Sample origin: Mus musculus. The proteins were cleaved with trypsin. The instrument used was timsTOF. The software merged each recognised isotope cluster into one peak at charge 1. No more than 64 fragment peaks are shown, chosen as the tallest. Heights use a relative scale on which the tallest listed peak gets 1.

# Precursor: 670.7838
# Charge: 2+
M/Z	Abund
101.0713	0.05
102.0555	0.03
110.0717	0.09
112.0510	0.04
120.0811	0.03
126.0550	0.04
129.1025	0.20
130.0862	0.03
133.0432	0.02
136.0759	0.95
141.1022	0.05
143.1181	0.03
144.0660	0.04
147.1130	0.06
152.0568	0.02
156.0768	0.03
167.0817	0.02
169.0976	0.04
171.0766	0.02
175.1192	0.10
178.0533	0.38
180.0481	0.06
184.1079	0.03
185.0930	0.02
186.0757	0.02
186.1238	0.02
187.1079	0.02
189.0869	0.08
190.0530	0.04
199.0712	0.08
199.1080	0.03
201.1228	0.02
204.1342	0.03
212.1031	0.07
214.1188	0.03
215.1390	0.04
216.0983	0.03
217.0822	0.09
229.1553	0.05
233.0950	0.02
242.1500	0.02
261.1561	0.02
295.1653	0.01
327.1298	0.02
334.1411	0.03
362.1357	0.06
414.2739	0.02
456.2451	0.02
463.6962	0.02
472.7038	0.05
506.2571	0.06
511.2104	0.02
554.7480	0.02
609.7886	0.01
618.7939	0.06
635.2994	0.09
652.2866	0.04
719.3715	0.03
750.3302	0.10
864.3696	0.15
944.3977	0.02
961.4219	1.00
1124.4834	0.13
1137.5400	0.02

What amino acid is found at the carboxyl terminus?
Arginine, written R.

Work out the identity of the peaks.
175.1192 (y1); 506.2571 (y4); 635.2994 (y5); 750.3302 (y6); 864.3696 (y7); 961.4219 (y8); 1124.4834 (y9); 217.0822 (b2); 944.3977 (y8-NH3); 472.7038 (y8-NH3^2+); 199.0712 (b2-H2O); 362.1357 (b3-H2O); 189.0869 (a2); 184.1079 (PN-CO internal); 212.1031 (PN internal); 327.1298 (PND internal); 102.0555 (Imm-E); 136.0759 (Imm-Y)

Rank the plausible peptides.
DTYPNDETTER
Confidence: near certain, 99%

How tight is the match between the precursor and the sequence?
With a calculated m/z of 670.7837, the error comes to +0.2 ppm.

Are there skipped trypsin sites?
Count: 0.

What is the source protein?
Vesicular integral-membrane protein VIP36 (Lman2, Q9DBH5), residues 164 to 174.